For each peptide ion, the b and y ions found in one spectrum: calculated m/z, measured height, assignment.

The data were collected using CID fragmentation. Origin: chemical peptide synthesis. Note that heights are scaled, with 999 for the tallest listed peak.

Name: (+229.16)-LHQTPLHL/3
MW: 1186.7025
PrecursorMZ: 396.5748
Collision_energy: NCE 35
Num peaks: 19
132.102 80 y1
240.152 80 y4 2+
269.161 60 y2
290.676 90 y5 2+
304.690 310 b3 2+
354.706 130 y6 2+
355.213 90 b4 2+
382.245 240 y3
403.740 30 b5 2+
423.235 90 y7 2+
460.282 310 b6 2+
479.298 170 y4
480.313 190 b2
528.811 999 b7 2+
580.345 180 y5
608.372 30 b3
708.404 30 y6
709.419 30 b4
919.556 10 b6

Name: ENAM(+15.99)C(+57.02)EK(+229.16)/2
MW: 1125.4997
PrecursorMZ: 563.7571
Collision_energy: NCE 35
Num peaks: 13
244.093 21 b2
315.130 21 b3
376.276 883 y1
406.696 558 y4 2+
442.214 494 y5 2+
462.165 105 b4
499.236 95 y6 2+
505.318 473 y2
622.196 42 b5
665.349 999 y3
751.239 63 b6
812.384 116 y4
883.422 95 y5

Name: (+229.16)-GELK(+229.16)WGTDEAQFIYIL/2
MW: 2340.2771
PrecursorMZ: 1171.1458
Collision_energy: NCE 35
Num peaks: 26
529.318 10 b3
673.379 140 b8 2+
737.901 30 b9 2+
773.419 60 b10 2+
796.460 20 y6
837.449 210 b11 2+
867.497 20 y7
886.576 50 b4
906.990 20 y13 2+
910.983 699 b12 2+
963.532 20 y14 2+
967.525 549 b13 2+
996.540 30 y8
1028.054 40 y15 2+
1049.057 999 b14 2+
1072.656 50 b5
1105.599 579 b15 2+
1111.567 40 y9
1129.677 50 b6
1212.615 10 y10
1230.725 20 b7
1345.752 60 b8
1474.794 30 b9
1545.831 20 b10
1673.890 20 b11
1820.958 20 b12

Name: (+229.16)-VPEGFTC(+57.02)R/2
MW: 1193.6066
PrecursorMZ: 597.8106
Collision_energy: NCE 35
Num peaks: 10
329.239 310 b1
433.695 20 y7 2+
555.334 120 b3
612.355 20 b4
640.287 230 y5
759.424 60 b5
769.330 10 y6
860.472 50 b6
866.383 999 y7
1020.502 30 b7

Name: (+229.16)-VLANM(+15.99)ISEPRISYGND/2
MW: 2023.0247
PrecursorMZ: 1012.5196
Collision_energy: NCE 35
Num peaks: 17
329.239 95 b1
442.323 95 b2
513.360 95 b3
627.403 143 b4
774.438 48 b5
887.522 95 b6
888.979 48 b14 2+
921.442 999 y8
946.001 190 b15 2+
974.554 48 b7
1050.485 48 y9
1103.597 380 b8
1137.517 190 y10
1250.601 95 y11
1511.679 48 y13
1582.717 48 y14
1695.801 95 y15

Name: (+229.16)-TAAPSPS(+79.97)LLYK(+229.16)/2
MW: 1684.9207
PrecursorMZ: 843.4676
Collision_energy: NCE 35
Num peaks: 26
331.218 130 b1
376.276 689 y1
402.255 360 b2
466.756 20 y5 2+
473.292 999 b3
515.283 30 y6 2+
539.339 410 y2
558.799 270 y7 2+
570.345 759 b4
607.325 30 y8 2+
642.844 200 y9 2+
652.423 160 y3
657.377 400 b5
678.362 10 y10 2+
754.430 90 b6
765.507 769 y4
921.428 10 b7
932.506 250 y5
1029.558 190 y6
1034.512 10 b8
1116.590 509 y7
1147.596 90 b9
1213.643 490 y8
1284.680 130 y9
1310.660 110 b10
1355.717 50 y10

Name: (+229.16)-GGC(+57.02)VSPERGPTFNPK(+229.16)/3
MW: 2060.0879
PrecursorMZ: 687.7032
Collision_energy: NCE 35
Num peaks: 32
237.168 49 y2 2+
287.192 24 b1
344.213 49 b2
376.276 268 y1
466.774 97 y6 2+
473.328 950 y2
495.285 49 y7 2+
504.244 195 b3
536.774 707 b8 2+
565.285 195 b9 2+
573.335 877 y8 2+
587.371 414 y3
603.312 999 b4
613.811 49 b10 2+
637.856 49 y9 2+
664.335 146 b11 2+
690.344 97 b5
729.899 317 y11 2+
734.440 171 y4
737.869 122 b12 2+
779.433 195 y12 2+
794.891 682 b13 2+
835.488 73 y5
843.417 73 b14 2+
859.448 122 y13 2+
887.959 219 y14 2+
916.440 926 b7
932.540 195 y6
989.562 390 y7
1129.562 73 b9
1474.731 24 b12
1588.774 24 b13

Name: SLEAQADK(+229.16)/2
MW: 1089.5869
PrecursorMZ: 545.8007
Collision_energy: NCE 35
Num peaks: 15
201.123 150 b2
330.166 140 b3
345.703 60 y4 2+
376.276 270 y1
401.203 190 b4
445.743 90 y6 2+
491.303 559 y2
502.285 110 y7 2+
529.262 999 b5
562.340 559 y3
600.299 210 b6
690.398 190 y4
715.326 70 b7
761.435 140 y5
890.478 20 y6

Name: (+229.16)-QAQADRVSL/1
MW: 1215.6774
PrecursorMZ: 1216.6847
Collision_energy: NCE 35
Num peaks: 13
358.229 70 b1
429.266 120 b2
474.303 999 y4
557.324 280 b3
589.330 40 y5
628.362 160 b4
660.367 50 y6
743.389 919 b5
788.426 60 y7
859.463 150 y8
899.490 470 b6
998.558 140 b7
1085.590 250 b8

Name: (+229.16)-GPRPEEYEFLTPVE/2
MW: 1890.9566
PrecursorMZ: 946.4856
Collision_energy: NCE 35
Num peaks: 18
344.182 160 y3
445.229 70 y4
529.777 10 b7 2+
540.346 30 b3
594.298 150 b8 2+
667.833 410 b9 2+
724.375 609 b10 2+
766.441 290 b5
774.898 999 b11 2+
803.393 10 y13 2+
823.425 190 b12 2+
872.959 410 b13 2+
895.484 70 b6
1058.547 30 b7
1187.589 130 b8
1334.658 110 b9
1447.742 250 b10
1548.790 619 b11

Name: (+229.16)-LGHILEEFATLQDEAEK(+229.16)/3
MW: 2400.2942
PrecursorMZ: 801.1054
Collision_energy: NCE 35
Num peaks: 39
343.254 59 b1
376.276 441 y1
400.276 15 b2
446.776 29 b6 2+
474.745 44 y6 2+
505.318 309 y2
511.298 118 b7 2+
537.335 59 b3
576.355 323 y3
581.811 59 y8 2+
584.832 426 b8 2+
617.330 15 y9 2+
620.350 602 b9 2+
650.419 59 b4
670.874 397 b10 2+
690.864 59 y10 2+
705.398 294 y4
727.416 103 b11 2+
755.385 118 y11 2+
763.503 162 b5
791.446 735 b12 2+
819.907 59 y12 2+
820.425 558 y5
848.959 646 b13 2+
892.545 88 b6
913.480 632 b14 2+
932.991 59 y14 2+
948.484 999 y6
1001.520 29 y15 2+
1013.520 823 b16 2+
1021.588 88 b7
1061.568 118 y7
1162.615 206 y8
1168.656 103 b8
1233.652 59 y9
1239.693 59 b9
1340.741 59 b10
1453.825 29 b11
1581.884 29 b12

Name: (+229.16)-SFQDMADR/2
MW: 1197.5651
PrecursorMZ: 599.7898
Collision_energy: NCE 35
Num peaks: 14
175.119 90 y1
290.146 10 y2
317.202 40 b1
361.183 10 y3
464.271 50 b2
492.223 859 y4
592.329 40 b3
607.250 20 y5
707.356 999 b4
735.309 20 y6
838.397 100 b5
882.377 60 y7
909.434 100 b6
1024.461 450 b7

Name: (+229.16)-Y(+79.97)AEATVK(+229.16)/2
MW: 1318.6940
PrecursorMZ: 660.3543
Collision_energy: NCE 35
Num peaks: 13
376.276 999 y1
388.739 20 y5 2+
473.200 390 b1
475.344 430 y2
544.237 260 b2
576.392 420 y3
647.429 609 y4
673.280 460 b3
744.317 340 b4
776.472 290 y5
845.364 260 b5
847.509 460 y6
944.433 350 b6